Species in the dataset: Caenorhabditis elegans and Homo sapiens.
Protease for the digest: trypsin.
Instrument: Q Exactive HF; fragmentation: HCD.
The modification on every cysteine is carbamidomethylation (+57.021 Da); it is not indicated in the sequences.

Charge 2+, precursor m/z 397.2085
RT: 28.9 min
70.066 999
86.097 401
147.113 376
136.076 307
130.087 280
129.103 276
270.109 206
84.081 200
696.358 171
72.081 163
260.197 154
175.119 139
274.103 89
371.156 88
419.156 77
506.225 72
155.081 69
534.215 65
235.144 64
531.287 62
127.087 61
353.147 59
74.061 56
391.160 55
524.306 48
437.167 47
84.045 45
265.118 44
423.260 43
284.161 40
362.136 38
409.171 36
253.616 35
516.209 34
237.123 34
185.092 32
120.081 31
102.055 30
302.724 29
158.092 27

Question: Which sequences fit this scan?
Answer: PGDTYLK
Match confidence: 99%
Other candidates: none found

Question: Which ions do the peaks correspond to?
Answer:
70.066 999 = Imm-P
86.097 401 = Imm-L/I
147.113 376 = y(1)
136.076 307 = Imm-Y
130.087 280 = y(1)-NH3
129.103 276 = y(1)-H2O
270.109 206 = b(3)
84.081 200 = Imm-K-NH3
696.358 171 = y(6)
72.081 163 = unassigned
260.197 154 = y(2)
175.119 139 = unassigned
274.103 89 = int GDT
371.156 88 = b(4)
419.156 77 = unassigned
506.225 72 = a(5)
155.081 69 = b(2)
534.215 65 = b(5)
235.144 64 = unassigned
531.287 62 = unassigned
127.087 61 = a(2)
353.147 59 = b(4)-H2O
74.061 56 = Imm-T
391.160 55 = unassigned
524.306 48 = y(4)
437.167 47 = int GDTY
84.045 45 = unassigned
265.118 44 = int TY
423.260 43 = y(3)
284.161 40 = unassigned
362.136 38 = unassigned
409.171 36 = unassigned
253.616 35 = unassigned
516.209 34 = b(5)-H2O
237.123 34 = int TY-CO
185.092 32 = unassigned
120.081 31 = unassigned
102.055 30 = unassigned
302.724 29 = unassigned
158.092 27 = unassigned

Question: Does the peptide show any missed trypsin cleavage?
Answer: No.

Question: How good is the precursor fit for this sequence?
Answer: That is an error of +0.9 ppm, since the calculated m/z is 397.2082.

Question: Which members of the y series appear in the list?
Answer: y1, y2, y3, y4 and y6.

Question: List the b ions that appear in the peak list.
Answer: b2, b3, b4 and b5.